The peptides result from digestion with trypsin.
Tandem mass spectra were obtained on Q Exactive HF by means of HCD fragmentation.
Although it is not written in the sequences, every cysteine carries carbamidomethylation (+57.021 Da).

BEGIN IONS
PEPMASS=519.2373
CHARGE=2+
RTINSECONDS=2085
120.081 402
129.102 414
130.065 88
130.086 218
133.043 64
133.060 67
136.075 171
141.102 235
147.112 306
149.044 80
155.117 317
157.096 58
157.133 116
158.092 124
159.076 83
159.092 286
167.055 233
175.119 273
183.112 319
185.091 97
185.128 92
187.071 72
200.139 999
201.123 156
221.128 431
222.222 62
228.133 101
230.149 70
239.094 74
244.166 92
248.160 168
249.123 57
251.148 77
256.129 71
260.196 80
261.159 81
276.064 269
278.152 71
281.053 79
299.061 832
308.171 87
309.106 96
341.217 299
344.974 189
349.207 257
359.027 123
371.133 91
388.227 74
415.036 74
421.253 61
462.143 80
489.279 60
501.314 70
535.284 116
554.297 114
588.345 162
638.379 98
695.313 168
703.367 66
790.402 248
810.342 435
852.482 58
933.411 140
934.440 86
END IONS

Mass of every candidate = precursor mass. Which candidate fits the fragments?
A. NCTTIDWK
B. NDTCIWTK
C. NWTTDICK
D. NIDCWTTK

D. Matched b and y ions per candidate: 1 for A, 2 for B, 1 for C and 7 for D.

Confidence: very high, 99%
Fragment matches: 129.102 y1-H2O | 130.086 y1-NH3 | 133.043 C(cam) immonium | 147.112 y1 | 159.092 W immonium | 200.139 a2 | 228.133 b2 | 230.149 y2-H2O | 248.160 y2 | 349.207 y3 | 462.143 int. DCW | 535.284 y4 | 695.313 y5 | 810.342 y6